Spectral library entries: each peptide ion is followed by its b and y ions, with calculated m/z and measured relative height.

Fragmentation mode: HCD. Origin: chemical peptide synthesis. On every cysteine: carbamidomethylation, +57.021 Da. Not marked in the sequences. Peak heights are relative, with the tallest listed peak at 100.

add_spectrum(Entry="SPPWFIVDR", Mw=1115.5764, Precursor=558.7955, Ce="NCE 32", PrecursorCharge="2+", mz=[932.499, 835.446, 728.377, 649.367, 615.293, 515.279, 502.298, 468.224, 466.753, 418.227, 389.214, 290.146, 282.145, 185.092, 175.119], y=[100, 20, 1, 24, 1, 31, 8, 1, 12, 1, 4, 1, 4, 17, 11], assignment=["y7", "y6", "b6", "y5", "b5", "y8^2", "y4", "b4", "y7^2", "y6^2", "y3", "y2", "b3", "b2", "y1"])

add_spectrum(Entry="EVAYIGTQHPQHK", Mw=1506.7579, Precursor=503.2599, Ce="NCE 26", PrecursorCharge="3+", mz=[932.470, 646.342, 640.331, 604.812, 523.281, 509.283, 466.738, 438.228, 300.155, 284.172, 229.118, 147.113], y=[4, 3, 69, 40, 97, 9, 100, 5, 3, 7, 10, 12], assignment=["y8", "y5", "y11^2", "y10^2", "y9^2", "y4", "y8^2", "y7^2", "b3", "y2", "b2", "y1"])

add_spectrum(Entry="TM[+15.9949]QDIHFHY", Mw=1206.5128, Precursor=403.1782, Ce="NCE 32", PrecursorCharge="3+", mz=[831.378, 716.352, 603.267, 492.176, 466.208, 416.193, 358.679, 319.140, 302.137, 249.090, 182.081], y=[22, 17, 52, 12, 56, 13, 37, 100, 83, 23, 64], assignment=["y6", "y5", "y4", "b4", "y3", "y6^2", "y5^2", "y2", "y4^2", "b2", "y1"])

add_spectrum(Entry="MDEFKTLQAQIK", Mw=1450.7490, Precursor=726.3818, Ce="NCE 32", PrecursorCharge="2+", mz=[1320.716, 1305.651, 1205.689, 1192.567, 1076.646, 1064.508, 993.471, 929.578, 865.412, 801.483, 752.328, 700.435, 660.862, 651.281, 603.348, 596.787, 587.351, 538.827, 532.758, 523.186, 497.239, 465.293, 459.293, 388.255, 376.117, 260.197, 247.075, 147.113], y=[6, 3, 6, 14, 22, 12, 9, 47, 7, 100, 15, 35, 22, 6, 13, 4, 24, 21, 5, 13, 4, 12, 36, 12, 89, 35, 77, 40], assignment=["y11", "b11", "y10", "b10", "y9", "b9", "b8", "y8", "b7", "y7", "b6", "y6", "y11^2", "b5", "y10^2", "b10^2", "y5", "y9^2", "b9^2", "b4", "b8^2", "y8^2", "y4", "y3", "b3", "y2", "b2", "y1"])

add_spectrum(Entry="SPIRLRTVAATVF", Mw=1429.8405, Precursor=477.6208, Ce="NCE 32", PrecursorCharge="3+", mz=[1166.700, 977.578, 633.388, 583.854, 567.361, 533.330, 497.811, 489.293, 462.293, 454.277, 412.759, 362.235, 265.155, 185.092, 166.086], y=[1, 1, 30, 100, 1, 16, 7, 3, 1, 2, 1, 2, 3, 1, 76], assignment=["b11", "y9", "b12^2", "b11^2", "b5", "b10^2", "b9^2", "y9^2", "b8^2", "b4", "b7^2", "b6^2", "y2", "b2", "y1"])

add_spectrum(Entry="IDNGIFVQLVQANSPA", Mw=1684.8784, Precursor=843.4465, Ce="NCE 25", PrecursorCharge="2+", mz=[1499.785, 1099.615, 1026.558, 1000.546, 927.489, 887.462, 799.431, 759.404, 686.347, 660.335, 587.278, 513.267, 459.220, 400.183, 274.140, 187.108], y=[11, 14, 7, 11, 13, 11, 8, 10, 7, 4, 21, 13, 6, 12, 17, 100], assignment=["b14", "b10", "y10", "b9", "y9", "b8", "y8", "b7", "y7", "b6", "y6", "b5", "y5", "b4", "y3", "y2"])

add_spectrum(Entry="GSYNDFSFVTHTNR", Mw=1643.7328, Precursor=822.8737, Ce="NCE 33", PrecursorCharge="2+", mz=[1500.687, 1337.623, 1223.580, 1108.553, 961.485, 874.453, 750.847, 727.385, 669.315, 628.316, 612.294, 554.780, 537.194, 527.268, 481.246, 437.730, 390.210, 289.162, 175.119, 145.061], y=[3, 16, 28, 45, 100, 53, 6, 57, 7, 97, 13, 9, 11, 45, 5, 4, 36, 13, 25, 3], assignment=["y12", "y11", "y10", "y9", "y8", "y7", "y12^2", "y6", "y11^2", "y5", "y10^2", "y9^2", "b5", "y4", "y8^2", "y7^2", "y3", "y2", "y1", "b2"])

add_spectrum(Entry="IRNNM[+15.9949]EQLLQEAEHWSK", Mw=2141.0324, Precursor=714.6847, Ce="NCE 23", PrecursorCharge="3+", mz=[1585.764, 1240.632, 1128.583, 1127.548, 1015.499, 1014.464, 998.471, 954.955, 936.931, 902.415, 886.405, 861.915, 793.386, 774.356, 757.363, 728.864, 693.346, 686.326, 684.849, 645.314, 628.824, 620.820, 564.795, 564.278, 557.283, 508.253, 507.736, 498.278, 451.711, 443.706, 420.224, 387.682, 379.185, 234.145, 147.113], y=[1, 7, 24, 18, 53, 42, 20, 10, 2, 29, 38, 16, 2, 9, 27, 4, 100, 13, 5, 4, 8, 7, 19, 13, 13, 41, 9, 2, 37, 9, 13, 5, 2, 13, 8], assignment=["b13", "y10", "b9", "y9", "b8", "y8", "b16^2", "b15^2", "y15^2", "b7", "y7", "b14^2", "b13^2", "b6", "y6", "b12^2", "b11^2", "y5", "y11^2", "b5", "b10^2", "y10^2", "b9^2", "y9^2", "y4", "b8^2", "y8^2", "b4", "b7^2", "y7^2", "y3", "b6^2", "y6^2", "y2", "y1"])

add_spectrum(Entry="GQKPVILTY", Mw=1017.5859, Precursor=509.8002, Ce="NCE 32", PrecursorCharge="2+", mz=[837.519, 833.513, 736.472, 705.418, 623.388, 608.365, 510.303, 509.297, 419.263, 396.213, 368.739, 314.182, 312.197, 283.129, 255.655, 186.087, 182.081], y=[13, 8, 44, 2, 63, 3, 21, 2, 4, 2, 1, 5, 2, 100, 1, 16, 93], assignment=["b8", "y7", "b7", "y6", "b6", "y5", "b5", "y4", "b8^2", "y3", "b7^2", "b3", "b6^2", "y2", "b5^2", "b2", "y1"])

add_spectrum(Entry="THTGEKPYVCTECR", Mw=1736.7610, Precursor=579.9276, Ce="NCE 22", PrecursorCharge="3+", mz=[1084.455, 987.402, 914.437, 824.339, 782.332, 750.334, 725.271, 702.317, 699.811, 671.300, 654.321, 637.795, 606.779, 587.271, 565.240, 542.731, 526.226, 507.256, 464.192, 457.722, 412.673, 397.183, 376.190, 363.139, 340.162, 335.150, 239.114, 175.119], y=[4, 1, 1, 3, 1, 100, 10, 5, 20, 1, 2, 1, 2, 3, 11, 7, 2, 7, 1, 4, 1, 1, 1, 2, 8, 6, 45, 1], assignment=["y8", "y7", "b8", "y6", "b13^2", "y12^2", "y5", "b12^2", "y11^2", "y10^2", "b6", "b11^2", "y9^2", "b10^2", "y4", "y8^2", "b5", "b9^2", "y3", "b8^2", "y6^2", "b4", "b7^2", "y5^2", "b3", "y2", "b2", "y1"])

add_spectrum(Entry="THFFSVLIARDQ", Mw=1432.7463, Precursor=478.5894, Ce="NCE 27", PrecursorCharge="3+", mz=[832.435, 719.351, 715.410, 620.283, 602.326, 533.251, 489.242, 418.204, 386.182, 358.208, 301.666, 239.114, 147.076], y=[24, 44, 36, 26, 100, 8, 86, 7, 8, 7, 9, 9, 32], assignment=["b7", "b6", "y6", "b5", "y5", "b4", "y4", "y3", "b3", "y6^2", "y5^2", "b2", "y1"])

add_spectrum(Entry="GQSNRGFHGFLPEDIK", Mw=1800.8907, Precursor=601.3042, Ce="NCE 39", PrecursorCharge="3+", mz=[1201.586, 1088.502, 941.434, 918.493, 884.412, 861.472, 808.913, 771.858, 747.353, 714.403, 601.297, 600.285, 544.755, 543.263, 504.266, 471.220, 442.710, 375.224, 260.197, 186.087, 147.113], y=[7, 10, 7, 4, 10, 3, 1, 3, 28, 6, 83, 9, 47, 8, 4, 100, 34, 10, 55, 11, 77], assignment=["b11", "b10", "b9", "y8", "b8", "y7", "y14^2", "b14^2", "b7", "y6", "b11^2", "b6", "b10^2", "b5", "y4", "b9^2", "b8^2", "y3", "y2", "b2", "y1"])